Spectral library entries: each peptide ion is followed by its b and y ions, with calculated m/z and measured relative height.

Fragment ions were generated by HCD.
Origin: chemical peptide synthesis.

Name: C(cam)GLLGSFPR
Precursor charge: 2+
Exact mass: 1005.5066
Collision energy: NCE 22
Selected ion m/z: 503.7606
m_z = 175.119, ab = 159, ion = y1
m_z = 218.059, ab = 2627, ion = b2
m_z = 272.172, ab = 987, ion = y2
m_z = 331.143, ab = 8384, ion = b3
m_z = 395.235, ab = 183, ion = y7 2+
m_z = 419.240, ab = 869, ion = y3
m_z = 444.228, ab = 2452, ion = b4
m_z = 501.249, ab = 312, ion = b5
m_z = 506.272, ab = 1228, ion = y4
m_z = 563.294, ab = 10000, ion = y5
m_z = 676.378, ab = 6885, ion = y6
m_z = 789.462, ab = 1504, ion = y7
m_z = 846.483, ab = 655, ion = y8

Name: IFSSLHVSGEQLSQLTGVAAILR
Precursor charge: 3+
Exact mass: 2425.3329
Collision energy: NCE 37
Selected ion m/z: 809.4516
m_z = 175.119, ab = 2144, ion = y1
m_z = 261.160, ab = 1494, ion = b2
m_z = 288.203, ab = 338, ion = y2
m_z = 401.287, ab = 260, ion = y3
m_z = 472.324, ab = 1443, ion = y4
m_z = 529.269, ab = 297, ion = b10 2+
m_z = 543.361, ab = 2803, ion = y5
m_z = 593.299, ab = 1096, ion = b11 2+
m_z = 642.430, ab = 1277, ion = y6
m_z = 685.367, ab = 1865, ion = b6
m_z = 699.451, ab = 6626, ion = y7
m_z = 784.435, ab = 1921, ion = b7
m_z = 800.499, ab = 10000, ion = y8
m_z = 871.467, ab = 610, ion = b8
m_z = 913.583, ab = 4775, ion = y9
m_z = 928.489, ab = 241, ion = b9
m_z = 1041.641, ab = 1953, ion = y10
m_z = 1057.531, ab = 1936, ion = b10
m_z = 1128.674, ab = 2717, ion = y11
m_z = 1185.590, ab = 3345, ion = b11
m_z = 1298.674, ab = 262, ion = b12
m_z = 1385.706, ab = 562, ion = b13

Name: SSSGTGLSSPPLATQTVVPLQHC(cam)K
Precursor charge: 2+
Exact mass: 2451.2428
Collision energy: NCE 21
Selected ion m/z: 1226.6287
m_z = 307.143, ab = 576, ion = y2
m_z = 444.202, ab = 919, ion = y3
m_z = 572.261, ab = 1119, ion = y4
m_z = 590.278, ab = 430, ion = b7
m_z = 677.310, ab = 488, ion = b8
m_z = 764.342, ab = 1619, ion = b9
m_z = 782.398, ab = 10000, ion = y6
m_z = 844.961, ab = 4927, ion = y15 2+
m_z = 861.395, ab = 221, ion = b10
m_z = 881.466, ab = 2783, ion = y7
m_z = 888.477, ab = 726, ion = y16 2+
m_z = 931.993, ab = 789, ion = y17 2+
m_z = 980.535, ab = 356, ion = y8
m_z = 988.535, ab = 281, ion = y18 2+
m_z = 1017.046, ab = 704, ion = y19 2+
m_z = 1067.570, ab = 221, ion = y20 2+
m_z = 1071.532, ab = 671, ion = b12
m_z = 1081.582, ab = 925, ion = y9
m_z = 1096.081, ab = 609, ion = y21 2+
m_z = 1139.597, ab = 723, ion = y22 2+
m_z = 1142.569, ab = 1099, ion = b13
m_z = 1153.576, ab = 328, ion = b23 2+
m_z = 1209.641, ab = 1570, ion = y10
m_z = 1243.616, ab = 362, ion = b14
m_z = 1310.688, ab = 1643, ion = y11
m_z = 1371.675, ab = 444, ion = b15
m_z = 1381.726, ab = 1179, ion = y12
m_z = 1571.791, ab = 906, ion = b17
m_z = 1591.862, ab = 495, ion = y14
m_z = 1670.859, ab = 3269, ion = b18
m_z = 1688.915, ab = 4795, ion = y15
m_z = 1775.947, ab = 725, ion = y16
m_z = 1862.979, ab = 600, ion = y17

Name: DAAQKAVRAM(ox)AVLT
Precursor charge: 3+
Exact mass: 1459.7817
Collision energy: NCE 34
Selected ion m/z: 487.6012
m_z = 120.066, ab = 10000, ion = y1
m_z = 187.071, ab = 2474, ion = b2
m_z = 233.150, ab = 1494, ion = y2
m_z = 258.108, ab = 1667, ion = b3
m_z = 386.167, ab = 634, ion = b4
m_z = 420.738, ab = 154, ion = b8 2+
m_z = 456.257, ab = 421, ion = b9 2+
m_z = 514.262, ab = 217, ion = b5
m_z = 529.774, ab = 3040, ion = b10 2+
m_z = 565.293, ab = 7314, ion = b11 2+
m_z = 585.299, ab = 516, ion = b6
m_z = 614.827, ab = 3098, ion = b12 2+
m_z = 671.369, ab = 354, ion = b13 2+
m_z = 684.367, ab = 214, ion = b7
m_z = 840.469, ab = 169, ion = b8
m_z = 1129.578, ab = 182, ion = b11
m_z = 1228.647, ab = 141, ion = b12

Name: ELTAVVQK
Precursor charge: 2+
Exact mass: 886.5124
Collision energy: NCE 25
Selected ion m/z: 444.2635
m_z = 147.113, ab = 1935, ion = y1
m_z = 243.134, ab = 1674, ion = b2
m_z = 272.676, ab = 77, ion = y5 2+
m_z = 275.171, ab = 1986, ion = y2
m_z = 323.200, ab = 3108, ion = y6 2+
m_z = 344.182, ab = 195, ion = b3
m_z = 374.240, ab = 7070, ion = y3
m_z = 379.742, ab = 199, ion = y7 2+
m_z = 473.308, ab = 7681, ion = y4
m_z = 514.287, ab = 59, ion = b5
m_z = 544.345, ab = 5596, ion = y5
m_z = 645.393, ab = 10000, ion = y6
m_z = 758.477, ab = 294, ion = y7

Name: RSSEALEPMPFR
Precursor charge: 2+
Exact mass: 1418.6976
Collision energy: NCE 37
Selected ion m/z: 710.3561
m_z = 175.119, ab = 7646, ion = y1
m_z = 387.193, ab = 484, ion = b7 2+
m_z = 419.240, ab = 1963, ion = y3
m_z = 460.215, ab = 1190, ion = b4
m_z = 531.252, ab = 1216, ion = b5
m_z = 644.336, ab = 1936, ion = b6
m_z = 647.333, ab = 10000, ion = y5
m_z = 773.379, ab = 7305, ion = b7
m_z = 776.376, ab = 1033, ion = y6
m_z = 870.432, ab = 567, ion = b8
m_z = 889.460, ab = 650, ion = y7
m_z = 960.497, ab = 2347, ion = y8
m_z = 1001.472, ab = 3284, ion = b9
m_z = 1089.540, ab = 571, ion = y9
m_z = 1176.572, ab = 1257, ion = y10
m_z = 1245.593, ab = 697, ion = b11
m_z = 1263.604, ab = 2620, ion = y11

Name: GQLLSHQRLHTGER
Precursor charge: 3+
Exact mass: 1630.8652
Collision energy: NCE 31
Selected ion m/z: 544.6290
m_z = 175.119, ab = 658, ion = y1
m_z = 186.087, ab = 5435, ion = b2
m_z = 299.171, ab = 2220, ion = b3
m_z = 361.183, ab = 146, ion = y3
m_z = 412.255, ab = 119, ion = b4
m_z = 434.741, ab = 399, ion = y7 2+
m_z = 460.757, ab = 209, ion = b8 2+
m_z = 462.231, ab = 465, ion = y4
m_z = 498.770, ab = 1226, ion = y8 2+
m_z = 517.299, ab = 82, ion = b9 2+
m_z = 567.300, ab = 2365, ion = y9 2+
m_z = 585.828, ab = 189, ion = b10 2+
m_z = 599.290, ab = 352, ion = y5
m_z = 610.816, ab = 8965, ion = y10 2+
m_z = 636.346, ab = 185, ion = b6
m_z = 636.352, ab = 185, ion = b11 2+
m_z = 667.358, ab = 9521, ion = y11 2+
m_z = 712.374, ab = 250, ion = y6
m_z = 723.900, ab = 10000, ion = y12 2+
m_z = 729.384, ab = 255, ion = b13 2+
m_z = 764.405, ab = 60, ion = b7
m_z = 1033.590, ab = 38, ion = b9